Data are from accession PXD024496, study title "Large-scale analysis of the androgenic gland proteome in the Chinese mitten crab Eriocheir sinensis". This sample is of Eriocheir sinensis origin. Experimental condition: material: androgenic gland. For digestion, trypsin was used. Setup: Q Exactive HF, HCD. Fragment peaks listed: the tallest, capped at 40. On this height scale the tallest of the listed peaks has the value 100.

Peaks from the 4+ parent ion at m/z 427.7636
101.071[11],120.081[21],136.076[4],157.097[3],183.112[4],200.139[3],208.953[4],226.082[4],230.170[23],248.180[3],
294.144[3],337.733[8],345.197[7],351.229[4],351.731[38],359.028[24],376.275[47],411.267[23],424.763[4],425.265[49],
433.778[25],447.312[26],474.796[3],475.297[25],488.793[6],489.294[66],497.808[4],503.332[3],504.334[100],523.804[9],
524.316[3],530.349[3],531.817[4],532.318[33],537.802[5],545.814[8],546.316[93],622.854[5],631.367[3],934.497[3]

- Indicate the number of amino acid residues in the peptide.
  Its length is 9 residues.

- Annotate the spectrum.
  101.071: imm Q, 120.081: imm F, 230.170: tag ion, 345.197: b1, 351.731: b2++, 376.275: y1, 425.265: b3++, 447.312: y2, 489.294: b4++, 504.334: y3, 537.802: b5-NH3++, 546.316: b5++, 622.854: b7-NH3++, 631.367: b7++

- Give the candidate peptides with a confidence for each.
  - [+229.1629]-DK[+229.1629]FQNIGAK[+229.1629] (99%)

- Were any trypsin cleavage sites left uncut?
  After K2; 1 in total.

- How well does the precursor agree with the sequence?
  Taking 427.7645 as the calculated m/z, the error equals -2.0 ppm.